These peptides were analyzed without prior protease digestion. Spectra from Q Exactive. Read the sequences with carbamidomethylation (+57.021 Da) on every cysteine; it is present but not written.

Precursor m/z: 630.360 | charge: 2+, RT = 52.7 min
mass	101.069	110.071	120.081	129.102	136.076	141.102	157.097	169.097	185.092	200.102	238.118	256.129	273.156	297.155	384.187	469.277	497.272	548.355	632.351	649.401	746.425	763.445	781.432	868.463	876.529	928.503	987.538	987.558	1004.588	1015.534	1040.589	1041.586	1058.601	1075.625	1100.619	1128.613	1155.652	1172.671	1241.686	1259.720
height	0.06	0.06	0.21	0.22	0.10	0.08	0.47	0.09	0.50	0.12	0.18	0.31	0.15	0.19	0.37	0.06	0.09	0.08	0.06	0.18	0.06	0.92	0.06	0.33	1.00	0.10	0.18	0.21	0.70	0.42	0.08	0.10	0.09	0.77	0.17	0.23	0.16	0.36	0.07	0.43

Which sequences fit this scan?
SPAQINTRFLL (confident)

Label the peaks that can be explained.
101.069: immonium Q, 120.081: immonium F, 141.102: internal PA-28, 157.097: a2, 169.097: internal PA, 185.092: b2, 200.102: internal AQ, 238.118: b3-18, 256.129: b3, 297.155: internal PAQ, 384.187: b4, 469.277: a5, 497.272: b5, 548.355: y4, 649.401: y5, 746.425: y6-17, 763.445: y6, 868.463: b8, 876.529: y7, 987.538: a9, 987.558: y8-17, 1004.588: y8, 1015.534: b9, 1058.601: y9-17, 1075.625: y9, 1100.619: a10, 1128.613: b10, 1155.652: y10-17, 1172.671: y10

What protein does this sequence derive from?
Pancreatic triacylglycerol lipase (Pnlip, Q6P8U6), residues 47 to 57 (shared; other genes: 1).

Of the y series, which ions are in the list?
y4, y5, y6, y7, y8, y9 and y10.